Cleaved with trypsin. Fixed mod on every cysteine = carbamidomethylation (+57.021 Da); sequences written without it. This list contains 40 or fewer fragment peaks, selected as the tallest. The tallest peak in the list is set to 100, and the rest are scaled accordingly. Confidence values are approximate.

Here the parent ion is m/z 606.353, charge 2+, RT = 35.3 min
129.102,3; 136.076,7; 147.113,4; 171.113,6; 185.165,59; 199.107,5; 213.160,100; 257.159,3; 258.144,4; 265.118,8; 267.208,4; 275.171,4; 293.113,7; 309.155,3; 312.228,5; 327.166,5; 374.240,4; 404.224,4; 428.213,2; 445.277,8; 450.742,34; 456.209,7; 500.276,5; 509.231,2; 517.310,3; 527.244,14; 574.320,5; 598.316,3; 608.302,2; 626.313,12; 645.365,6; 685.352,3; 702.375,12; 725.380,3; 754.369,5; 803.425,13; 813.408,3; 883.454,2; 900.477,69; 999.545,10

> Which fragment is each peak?
y1-H2O at 129.10 | y1 at 147.11 | internal-AV at 171.11 | a2 at 185.17 | internal-PT at 199.11 | b2 at 213.16 | y2-H2O at 257.16 | y2-NH3 at 258.14 | y2 at 275.17 | internal-PTQ-H2O at 309.16 | b3 at 312.23 | internal-PTQ at 327.17 | y3 at 374.24 | internal-QEAV at 428.21 | y4 at 445.28 | y8 2+ at 450.74 | internal-PTQE at 456.21 | y9 2+ at 500.28 | internal-PTQEA at 527.24 | y5 at 574.32 | internal-PTQEAV at 626.31 | y6-NH3 at 685.35 | y6 at 702.38 | y7 at 803.43 | y8-NH3 at 883.45 | y8 at 900.48 | y9 at 999.55

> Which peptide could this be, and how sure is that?
* VLVPTQEAVQK [0.99]